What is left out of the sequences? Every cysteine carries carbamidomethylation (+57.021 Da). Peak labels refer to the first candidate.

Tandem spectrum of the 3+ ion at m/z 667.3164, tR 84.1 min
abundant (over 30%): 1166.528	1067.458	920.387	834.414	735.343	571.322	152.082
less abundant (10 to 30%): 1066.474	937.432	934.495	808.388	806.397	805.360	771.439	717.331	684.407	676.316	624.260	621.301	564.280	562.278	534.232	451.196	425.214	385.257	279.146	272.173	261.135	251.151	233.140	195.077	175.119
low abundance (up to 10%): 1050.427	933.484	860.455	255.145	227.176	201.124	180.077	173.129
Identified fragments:
175.119: y1
425.214: y3
562.278: y4
676.316: y5
805.360: y6
920.387: y7
1067.458: y8
534.232: y8++
1166.528: y9
180.077: b1
279.146: b2
451.196: b4
564.280: b5
621.301: b6
735.343: b7
834.414: b8
933.484: b9
1050.427: y8-NH3
261.135: b2-H2O
717.331: b7-H2O
152.082: a1
251.151: a2
Suggested sequence: [Acetyl]-HVGDLGNVVFDENHYSR (confidence 0.85)
PTMs: acetylation on the N-terminus; Molecular formula: C87H126N26O29; Error: +4.5 ppm; Backbone bonds with an ion: 14 of 16; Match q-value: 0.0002; Observed mass: 1998.927 Da; Order not fixed by the main ion series: G3-D4, Y15-S16

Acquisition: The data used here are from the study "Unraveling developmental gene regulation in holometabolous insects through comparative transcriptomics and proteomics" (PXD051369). Origin (species): Bombyx mori. Enzymatic digestion was performed using trypsin. Mass spectrometer: Orbitrap Exploris 480. Fragmentation method: HCD.